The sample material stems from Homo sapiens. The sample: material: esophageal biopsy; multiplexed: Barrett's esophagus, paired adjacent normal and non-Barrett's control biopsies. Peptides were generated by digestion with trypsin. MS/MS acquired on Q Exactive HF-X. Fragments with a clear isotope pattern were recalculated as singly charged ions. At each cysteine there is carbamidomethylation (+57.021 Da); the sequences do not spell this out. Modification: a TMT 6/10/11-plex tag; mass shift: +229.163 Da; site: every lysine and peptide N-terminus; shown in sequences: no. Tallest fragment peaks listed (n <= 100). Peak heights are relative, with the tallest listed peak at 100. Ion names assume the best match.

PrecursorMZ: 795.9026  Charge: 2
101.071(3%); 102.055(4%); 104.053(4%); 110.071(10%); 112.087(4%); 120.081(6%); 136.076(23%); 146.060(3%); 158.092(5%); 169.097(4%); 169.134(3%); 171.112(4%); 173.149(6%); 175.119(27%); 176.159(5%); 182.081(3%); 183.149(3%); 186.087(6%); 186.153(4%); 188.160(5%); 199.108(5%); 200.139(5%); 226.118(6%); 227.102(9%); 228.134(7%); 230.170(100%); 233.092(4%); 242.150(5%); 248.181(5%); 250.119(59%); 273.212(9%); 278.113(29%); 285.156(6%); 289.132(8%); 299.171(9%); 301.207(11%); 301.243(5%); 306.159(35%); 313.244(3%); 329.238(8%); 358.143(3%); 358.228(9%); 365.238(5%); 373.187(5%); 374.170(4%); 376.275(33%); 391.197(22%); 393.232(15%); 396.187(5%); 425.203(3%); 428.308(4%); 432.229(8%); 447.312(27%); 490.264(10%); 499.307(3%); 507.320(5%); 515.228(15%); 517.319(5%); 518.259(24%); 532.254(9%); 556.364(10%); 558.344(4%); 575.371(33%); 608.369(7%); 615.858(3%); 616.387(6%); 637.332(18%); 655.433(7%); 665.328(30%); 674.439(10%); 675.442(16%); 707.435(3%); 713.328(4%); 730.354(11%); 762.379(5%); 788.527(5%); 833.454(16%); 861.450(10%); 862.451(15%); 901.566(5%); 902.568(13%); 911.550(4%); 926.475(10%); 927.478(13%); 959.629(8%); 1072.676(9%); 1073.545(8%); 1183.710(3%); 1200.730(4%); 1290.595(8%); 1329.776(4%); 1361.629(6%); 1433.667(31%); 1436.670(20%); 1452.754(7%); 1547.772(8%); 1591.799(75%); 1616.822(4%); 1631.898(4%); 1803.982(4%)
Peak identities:
immonium E	102.055
immonium M	104.053
immonium R-NH3	112.087
immonium F	120.081
y1-NH3	158.092
y1	175.119
whole tag	230.170
a1	273.212
y2-NH3	289.132
b1	301.207
y2	306.159
PEM internal	358.143
b2	358.228
PTPE internal	425.203
a3	490.264
y4-NH3	515.228
b3	518.259
y4	532.254
a4	637.332
b4	665.328
y6-NH3	713.328
y6	730.354
b5	762.379
a6	833.454
b6	861.450
y8	926.475
y9	1073.545
y11	1290.595
ID: AGCFPVPTPEMR (prob. 0.99)
Modifications: only the fixed ones; Formula: C67[13C]4H112N17[15N]O19S2; Calculated mass: 1589.7897 Da; Error: +0.6 ppm; Share of listed intensity explained: 36%; Protein: TRPM8 channel-associated factor 2 (TCAF2, A6NFQ2); Observed mass: 1589.791 Da; Order not fixed by the main ion series: P7-T8, P9-E10